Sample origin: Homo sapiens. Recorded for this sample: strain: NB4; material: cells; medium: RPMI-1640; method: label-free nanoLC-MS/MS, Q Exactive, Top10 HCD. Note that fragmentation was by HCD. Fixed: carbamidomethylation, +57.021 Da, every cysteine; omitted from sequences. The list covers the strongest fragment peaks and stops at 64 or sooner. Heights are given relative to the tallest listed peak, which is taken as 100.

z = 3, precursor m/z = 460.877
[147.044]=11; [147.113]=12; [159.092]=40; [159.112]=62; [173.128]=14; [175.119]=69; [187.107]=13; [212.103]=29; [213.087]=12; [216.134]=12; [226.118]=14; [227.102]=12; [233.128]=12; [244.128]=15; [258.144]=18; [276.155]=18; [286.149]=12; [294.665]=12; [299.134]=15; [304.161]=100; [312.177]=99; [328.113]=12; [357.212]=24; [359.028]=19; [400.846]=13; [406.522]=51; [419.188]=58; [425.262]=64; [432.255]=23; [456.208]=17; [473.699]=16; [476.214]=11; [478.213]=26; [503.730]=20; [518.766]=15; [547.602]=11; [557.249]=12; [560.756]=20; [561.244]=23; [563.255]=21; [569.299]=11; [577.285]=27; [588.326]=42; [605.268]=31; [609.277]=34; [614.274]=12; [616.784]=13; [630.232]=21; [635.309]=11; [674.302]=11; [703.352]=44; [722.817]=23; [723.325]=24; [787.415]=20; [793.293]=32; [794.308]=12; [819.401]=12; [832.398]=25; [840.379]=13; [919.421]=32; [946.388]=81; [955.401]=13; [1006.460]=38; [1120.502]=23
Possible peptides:
  YPNSSEDYIHR | 99%
Modified residues: none
Chemical formula: C60H85N17O21
Calculated monoisotopic mass: 1379.6106 Da
Explained intensity: 40%
Cleavages seen: 10 of 10
Protein match: Probable ATP-dependent RNA helicase DDX5 (DDX5, P17844)
Taxon: Homo sapiens
Observed mass: 1379.609 Da
Fragment annotation: y1 = 175.119, y2 = 312.177, y3 = 425.262, y4 = 588.326, y4++ = 294.665, y5 = 703.352, y6 = 832.398, y7 = 919.421, y8 = 1006.460, y8++ = 503.730, y9 = 1120.502, y9++ = 560.756, y10++ = 609.277, y10+++ = 406.522, b7 = 793.293, y4-NH3++ = 286.149, a2 = 233.128, internal PNS = 299.134, internal PNSSED = 630.232